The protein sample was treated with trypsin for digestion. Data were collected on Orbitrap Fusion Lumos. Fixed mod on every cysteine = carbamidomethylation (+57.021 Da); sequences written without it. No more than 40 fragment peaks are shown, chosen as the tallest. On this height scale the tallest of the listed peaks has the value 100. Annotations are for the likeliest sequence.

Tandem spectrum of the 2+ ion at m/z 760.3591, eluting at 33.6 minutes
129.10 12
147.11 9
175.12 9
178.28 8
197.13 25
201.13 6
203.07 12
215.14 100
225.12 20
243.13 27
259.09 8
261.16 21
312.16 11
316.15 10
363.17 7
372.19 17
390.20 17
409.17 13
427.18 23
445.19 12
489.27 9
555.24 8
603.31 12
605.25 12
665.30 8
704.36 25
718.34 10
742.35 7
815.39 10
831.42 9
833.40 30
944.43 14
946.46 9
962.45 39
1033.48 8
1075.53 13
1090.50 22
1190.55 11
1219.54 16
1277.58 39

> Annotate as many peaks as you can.
y1+: 175.12
y5+: 605.25
y6+: 718.34
y7+: 831.42
y9+: 1033.48
y10+: 1090.50
y11+: 1219.54
y12-H2O++: 665.30

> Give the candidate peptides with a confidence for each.
TAQEGSDLLGDEER
Probability: 90%
Other possibilities: nothing close

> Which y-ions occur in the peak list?
y1, y5, y6, y7, y9, y10 and y11.

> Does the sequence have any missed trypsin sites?
No site was missed.